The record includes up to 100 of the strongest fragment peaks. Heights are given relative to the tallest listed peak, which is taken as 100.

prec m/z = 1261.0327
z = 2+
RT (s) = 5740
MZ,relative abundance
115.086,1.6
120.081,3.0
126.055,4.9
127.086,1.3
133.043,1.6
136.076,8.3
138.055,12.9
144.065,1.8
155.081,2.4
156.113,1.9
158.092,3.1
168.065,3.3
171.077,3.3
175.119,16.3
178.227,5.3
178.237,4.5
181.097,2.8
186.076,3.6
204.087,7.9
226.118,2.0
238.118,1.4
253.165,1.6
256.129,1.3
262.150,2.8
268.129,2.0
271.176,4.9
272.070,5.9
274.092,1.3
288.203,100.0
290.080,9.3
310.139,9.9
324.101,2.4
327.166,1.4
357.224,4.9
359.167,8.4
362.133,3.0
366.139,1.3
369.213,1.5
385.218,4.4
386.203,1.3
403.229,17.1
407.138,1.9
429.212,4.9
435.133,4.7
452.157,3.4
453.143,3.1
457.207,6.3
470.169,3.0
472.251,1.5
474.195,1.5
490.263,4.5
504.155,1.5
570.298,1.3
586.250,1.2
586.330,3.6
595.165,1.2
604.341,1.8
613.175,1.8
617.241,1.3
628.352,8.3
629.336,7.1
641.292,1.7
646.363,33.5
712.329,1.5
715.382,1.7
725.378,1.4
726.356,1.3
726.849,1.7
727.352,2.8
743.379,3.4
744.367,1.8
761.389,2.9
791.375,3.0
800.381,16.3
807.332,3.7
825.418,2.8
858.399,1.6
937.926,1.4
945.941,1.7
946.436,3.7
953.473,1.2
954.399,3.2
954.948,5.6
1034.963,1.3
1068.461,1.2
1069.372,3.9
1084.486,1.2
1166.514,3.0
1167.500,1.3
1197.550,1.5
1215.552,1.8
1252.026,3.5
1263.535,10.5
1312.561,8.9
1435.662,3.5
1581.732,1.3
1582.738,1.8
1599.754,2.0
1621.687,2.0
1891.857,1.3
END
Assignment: EC(cam)YC(cam)PPDFPSALYC(cam)DSRN(deam)LR [very high, 99%]
Elemental formula: C107H157N29O36S3
Precursor error: +0.0 ppm
Source protein: Prolargin (PRELP, P51888)
Position in protein: 76-95
Interpreted peaks:
120.081 → F immonium
133.043 → C(cam) immonium
136.076 → Y immonium
158.092 → y1-NH3+
175.119 → y1+
238.118 → internal PSA-H2O
256.129 → internal PSA
271.176 → y2-NH3+
272.070 → b2-H2O+
288.203 → y2+
290.080 → b2+
310.139 → internal PPD
324.101 → internal C(cam)Y
359.167 → internal DSR
369.213 → internal PSAL
385.218 → y3-H2O+
386.203 → y3-NH3+
403.229 → y3+
435.133 → b3-H2O+
453.143 → b3+
457.207 → internal PPDF
470.169 → internal C(cam)PPD
472.251 → internal SRN(deam)L
474.195 → internal DSRN(deam)
595.165 → b4-H2O+
613.175 → b4+
628.352 → y5-H2O+
629.336 → y5-NH3+
641.292 → internal PPDFPS
646.363 → y5+
726.849 → y12++
727.352 → y12++ M+1
743.379 → y6-H2O+
744.367 → y6-NH3+
761.389 → y6+
791.375 → y13-H2O++
800.381 → y13++
945.941 → y16-H2O++
946.436 → y16-NH3++
954.948 → y16++
1034.963 → y17++
1069.372 → b8+
1084.486 → y8+
1252.026 → parent-H2O++
1435.662 → y12-NH3+
1581.732 → y13-H2O+
1582.738 → y13-NH3+
1599.754 → y13+
1891.857 → y16-NH3+

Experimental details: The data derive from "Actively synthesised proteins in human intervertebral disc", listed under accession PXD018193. Sample origin: Homo sapiens. Sample conditions: material: annulus fibrosus; treatment: ex vivo explant culture with heavy arginine and lysine in hypoxia (1% oxygen); time: 7 days; medium: arginine- and lysine-free alpha-MEM with 10% dialysed FBS, Arg6 and Lys4. Proteins were cut into peptides with trypsin. Instrument used: Orbitrap Fusion Lumos. Fragmentation used: HCD.